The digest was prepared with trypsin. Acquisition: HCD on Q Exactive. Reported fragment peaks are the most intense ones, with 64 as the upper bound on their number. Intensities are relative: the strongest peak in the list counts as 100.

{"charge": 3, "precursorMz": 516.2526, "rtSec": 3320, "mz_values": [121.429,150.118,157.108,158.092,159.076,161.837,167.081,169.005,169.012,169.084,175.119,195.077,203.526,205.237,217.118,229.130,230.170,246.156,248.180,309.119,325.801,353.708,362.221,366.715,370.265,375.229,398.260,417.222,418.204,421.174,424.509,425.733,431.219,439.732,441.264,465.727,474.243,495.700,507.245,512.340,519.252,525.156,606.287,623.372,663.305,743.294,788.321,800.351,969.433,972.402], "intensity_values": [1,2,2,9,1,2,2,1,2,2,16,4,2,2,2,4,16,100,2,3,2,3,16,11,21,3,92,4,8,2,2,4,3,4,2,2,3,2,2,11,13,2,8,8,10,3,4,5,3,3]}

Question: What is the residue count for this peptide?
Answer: Peptide length = 13 residues.

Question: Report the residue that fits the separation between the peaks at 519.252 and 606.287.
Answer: The spacing of 87.035 matches serine (S), whose residue mass is 87.032.

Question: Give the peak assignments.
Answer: [(157.108, "y_1-H2O+"), (158.092, "y_1-NH3+"), (159.076, "int. TG"), (175.119, "y_1+"), (229.130, "y_2-NH3+"), (230.170, "cleaved tag"), (246.156, "y_2+"), (370.265, "a_2+"), (398.260, "b_2+"), (418.204, "y_4+"), (519.252, "y_5+"), (606.287, "y_6+"), (623.372, "b_4+"), (663.305, "y_7+")]

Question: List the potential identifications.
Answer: (tmt)-PAPQM(ox)NGSTGDAR
Confidence: 99%

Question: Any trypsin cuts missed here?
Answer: No.

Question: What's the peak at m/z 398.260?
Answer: It is b_2+ at m/z 398.260: the first 2 residues (PA), charge 1+.

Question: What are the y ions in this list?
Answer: y1, y2, y4, y5, y6 and y7.